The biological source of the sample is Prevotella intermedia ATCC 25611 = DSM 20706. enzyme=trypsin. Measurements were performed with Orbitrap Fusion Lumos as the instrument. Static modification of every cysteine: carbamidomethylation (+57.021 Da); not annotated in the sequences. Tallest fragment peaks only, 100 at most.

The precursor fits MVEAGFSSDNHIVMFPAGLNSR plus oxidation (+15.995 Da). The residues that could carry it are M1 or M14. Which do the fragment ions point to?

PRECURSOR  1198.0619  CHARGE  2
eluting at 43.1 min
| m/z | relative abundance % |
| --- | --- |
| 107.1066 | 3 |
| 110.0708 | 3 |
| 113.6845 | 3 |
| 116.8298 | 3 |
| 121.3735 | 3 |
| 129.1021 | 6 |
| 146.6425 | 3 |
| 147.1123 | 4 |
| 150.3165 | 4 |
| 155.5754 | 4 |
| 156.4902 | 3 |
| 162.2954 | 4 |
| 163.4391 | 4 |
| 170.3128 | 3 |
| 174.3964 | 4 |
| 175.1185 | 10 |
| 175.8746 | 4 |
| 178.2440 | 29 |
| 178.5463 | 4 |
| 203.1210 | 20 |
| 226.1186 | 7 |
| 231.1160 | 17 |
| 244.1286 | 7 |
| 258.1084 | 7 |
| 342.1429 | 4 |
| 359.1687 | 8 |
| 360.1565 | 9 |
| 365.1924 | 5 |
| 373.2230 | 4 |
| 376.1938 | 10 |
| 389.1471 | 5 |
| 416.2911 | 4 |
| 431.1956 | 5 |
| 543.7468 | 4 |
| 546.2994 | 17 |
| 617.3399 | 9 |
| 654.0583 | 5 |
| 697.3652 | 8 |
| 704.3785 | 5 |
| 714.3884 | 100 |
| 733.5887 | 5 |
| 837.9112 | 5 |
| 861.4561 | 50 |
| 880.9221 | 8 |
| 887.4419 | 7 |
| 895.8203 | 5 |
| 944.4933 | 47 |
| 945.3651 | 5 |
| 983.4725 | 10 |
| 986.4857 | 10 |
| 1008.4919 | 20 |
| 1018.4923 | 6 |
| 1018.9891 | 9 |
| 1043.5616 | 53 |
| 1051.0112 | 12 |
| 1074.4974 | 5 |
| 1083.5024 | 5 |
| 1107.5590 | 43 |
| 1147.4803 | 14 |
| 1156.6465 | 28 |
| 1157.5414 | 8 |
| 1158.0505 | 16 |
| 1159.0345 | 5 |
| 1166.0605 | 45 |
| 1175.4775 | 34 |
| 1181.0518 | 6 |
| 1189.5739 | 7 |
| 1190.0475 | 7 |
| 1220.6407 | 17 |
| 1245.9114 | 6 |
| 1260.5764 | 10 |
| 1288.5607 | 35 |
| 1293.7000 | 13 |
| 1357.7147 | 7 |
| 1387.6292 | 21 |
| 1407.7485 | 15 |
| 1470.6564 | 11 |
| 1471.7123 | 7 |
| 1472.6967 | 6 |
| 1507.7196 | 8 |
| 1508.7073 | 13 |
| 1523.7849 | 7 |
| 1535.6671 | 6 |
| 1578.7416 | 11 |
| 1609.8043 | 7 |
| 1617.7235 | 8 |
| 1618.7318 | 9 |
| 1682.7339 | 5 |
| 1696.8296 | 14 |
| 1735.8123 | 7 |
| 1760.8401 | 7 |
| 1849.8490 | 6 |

The site that agrees with y10 at 1107.5590, b11 at 1175.4775 and b12 at 1288.5607 is M14 and not M1. The modification is located at M14, i.e. MVEAGFSSDNHIVM[Oxidation]FPAGLNSR.

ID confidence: 0.99
Peak identities: [(110.0708, "imm H"), (175.1185, "y1"), (203.1210, "a2"), (226.1186, "internal PAG"), (231.1160, "b2"), (258.1084, "internal EAG"), (359.1687, "y3-NH3"), (360.1565, "b3"), (365.1924, "internal NHI"), (376.1938, "y3"), (431.1956, "b4"), (546.2994, "y5"), (617.3399, "y6"), (697.3652, "y7-NH3"), (714.3884, "y7"), (861.4561, "y8"), (880.9221, "y16^2+"), (944.4933, "y9-CH4SO"), (986.4857, "y19-CH4SO^2+"), (1008.4919, "y9"), (1018.4923, "y19^2+"), (1018.9891, "y19^2+ iso1"), (1043.5616, "y10-CH4SO"), (1074.4974, "y20-NH3^2+"), (1107.5590, "y10"), (1147.4803, "a11"), (1156.6465, "y11-CH4SO"), (1166.0605, "p-CH4SO^2+"), (1175.4775, "b11"), (1220.6407, "y11"), (1288.5607, "b12"), (1293.7000, "y12-CH4SO"), (1357.7147, "y12"), (1387.6292, "b13"), (1407.7485, "y13-CH4SO"), (1609.8043, "y15-CH4SO"), (1696.8296, "y16-CH4SO"), (1760.8401, "y16")]